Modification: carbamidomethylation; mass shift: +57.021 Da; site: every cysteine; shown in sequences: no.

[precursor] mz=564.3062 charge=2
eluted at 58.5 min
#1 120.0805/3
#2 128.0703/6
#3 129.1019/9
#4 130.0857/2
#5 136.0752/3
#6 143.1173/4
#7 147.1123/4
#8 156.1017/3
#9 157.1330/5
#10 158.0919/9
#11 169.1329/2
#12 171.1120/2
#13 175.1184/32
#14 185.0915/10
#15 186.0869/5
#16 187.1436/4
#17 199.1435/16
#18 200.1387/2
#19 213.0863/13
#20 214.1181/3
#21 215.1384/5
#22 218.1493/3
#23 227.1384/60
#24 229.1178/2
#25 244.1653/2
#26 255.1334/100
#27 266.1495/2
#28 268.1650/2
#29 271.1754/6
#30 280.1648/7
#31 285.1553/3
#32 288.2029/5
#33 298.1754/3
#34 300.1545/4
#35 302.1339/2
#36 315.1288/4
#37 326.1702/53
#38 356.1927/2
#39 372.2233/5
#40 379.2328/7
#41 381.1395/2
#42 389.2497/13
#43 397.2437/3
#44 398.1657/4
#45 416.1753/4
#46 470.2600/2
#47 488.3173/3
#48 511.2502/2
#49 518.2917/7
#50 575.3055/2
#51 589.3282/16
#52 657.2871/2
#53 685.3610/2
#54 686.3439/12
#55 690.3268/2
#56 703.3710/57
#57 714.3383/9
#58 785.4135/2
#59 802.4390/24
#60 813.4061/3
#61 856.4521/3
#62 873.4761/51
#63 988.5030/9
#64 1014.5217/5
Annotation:
mz,ion
175.12,y1
288.20,y2
389.25,y3
518.29,y4
589.33,y5
703.37,y6
802.44,y7
873.48,y8
988.50,y9
255.13,b2
326.17,b3
158.09,y1-NH3
271.18,y2-NH3
372.22,y3-NH3
685.36,y6-H2O
686.34,y6-NH3
785.41,y7-NH3
856.45,y8-NH3
227.14,a2
298.18,a3
143.12,internal AV-CO
171.11,internal AV
186.09,internal NA
187.14,internal TI-CO
214.12,internal VN
215.14,internal TI
285.16,internal AVN
302.13,internal AET
315.13,internal NAE
356.19,internal AVNA
416.18,internal NAET
Putative peptide: (+26)-IDAVNAETIR
Confidence: 85%
Bond coverage: 9 of 9 | Protein's organism: Homo sapiens | Precursor neutral mass: 1126.598 Da | Order not fixed by the main ion series: none

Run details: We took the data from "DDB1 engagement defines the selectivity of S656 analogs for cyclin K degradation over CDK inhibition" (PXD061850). Species: Homo sapiens. Recorded for this sample: strain: OCI-AML5; material: cells. The digesting enzyme was trypsin. Fragmentation: HCD; instrument: Q Exactive HF.